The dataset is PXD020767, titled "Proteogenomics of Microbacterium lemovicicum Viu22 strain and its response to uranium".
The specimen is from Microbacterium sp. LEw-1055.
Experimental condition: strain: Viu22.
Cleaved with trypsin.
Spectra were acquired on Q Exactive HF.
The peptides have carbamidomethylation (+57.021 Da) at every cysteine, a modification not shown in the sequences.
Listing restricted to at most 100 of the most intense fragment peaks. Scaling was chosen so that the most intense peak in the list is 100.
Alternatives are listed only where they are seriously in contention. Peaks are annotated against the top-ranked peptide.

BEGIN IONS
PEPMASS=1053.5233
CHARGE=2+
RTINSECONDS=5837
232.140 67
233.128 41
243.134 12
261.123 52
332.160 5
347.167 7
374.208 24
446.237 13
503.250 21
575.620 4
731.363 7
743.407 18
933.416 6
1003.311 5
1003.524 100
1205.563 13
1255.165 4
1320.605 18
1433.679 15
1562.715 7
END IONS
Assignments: [(232.140, "y2"), (347.167, "y3"), (446.237, "y4"), (743.407, "y7"), (1003.524, "y9"), (1205.563, "y11"), (1320.605, "y12"), (1433.679, "y13"), (1562.715, "y14"), (233.128, "internal-PY-CO"), (243.134, "internal-LE"), (261.123, "internal-PY"), (332.160, "internal-APY"), (374.208, "internal-PYL"), (503.250, "internal-PYLE"), (731.363, "internal-PYLELD")]
Ranked matches:
1) VAPYLELDSDPYPTVVDGR (prob. 99%)
Modifications: none | Matched intensity: 96% | Neutral mass: 2105.032 Da | Residues whose order the peaks leave open: V1-L5, S9-D10, P11-Y12, P13-V15, G18-R19